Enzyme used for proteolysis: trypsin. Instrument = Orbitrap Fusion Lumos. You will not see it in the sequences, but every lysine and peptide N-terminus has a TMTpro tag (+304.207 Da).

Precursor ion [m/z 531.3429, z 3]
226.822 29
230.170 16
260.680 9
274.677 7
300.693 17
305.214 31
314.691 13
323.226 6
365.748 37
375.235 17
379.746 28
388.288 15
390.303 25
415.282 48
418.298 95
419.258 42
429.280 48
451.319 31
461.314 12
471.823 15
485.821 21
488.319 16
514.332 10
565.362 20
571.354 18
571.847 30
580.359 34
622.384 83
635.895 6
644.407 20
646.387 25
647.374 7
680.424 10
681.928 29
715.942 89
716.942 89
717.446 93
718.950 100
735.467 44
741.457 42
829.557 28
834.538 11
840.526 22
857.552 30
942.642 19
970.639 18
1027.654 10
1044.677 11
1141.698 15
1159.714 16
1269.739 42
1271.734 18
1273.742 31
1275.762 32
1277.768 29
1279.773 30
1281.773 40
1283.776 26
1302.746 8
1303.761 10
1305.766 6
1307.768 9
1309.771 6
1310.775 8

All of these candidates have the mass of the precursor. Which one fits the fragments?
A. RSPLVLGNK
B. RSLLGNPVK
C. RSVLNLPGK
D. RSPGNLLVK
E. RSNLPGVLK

Choose A, RSPLVLGNK. Counting the matched b and y ions gives 17 for A, 6 for B, 6 for C, 6 for D and 6 for E.

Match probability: 0.99
Fragment ions:
y3	622.384
b5++	429.280
y4	735.467
b4-NH3	741.457
y1	451.319
whole tag	305.214
b5	857.552
a5	829.557
b4++	379.746
b5-NH3	840.526
b6++	485.821
y2	565.362
a6	942.642
b8++	571.354
b6	970.639
b8	1141.698
b3-NH3++	314.691
b1	461.314
y5	834.538
y7	1044.677
b7	1027.654
b7++	514.332
b2++	274.677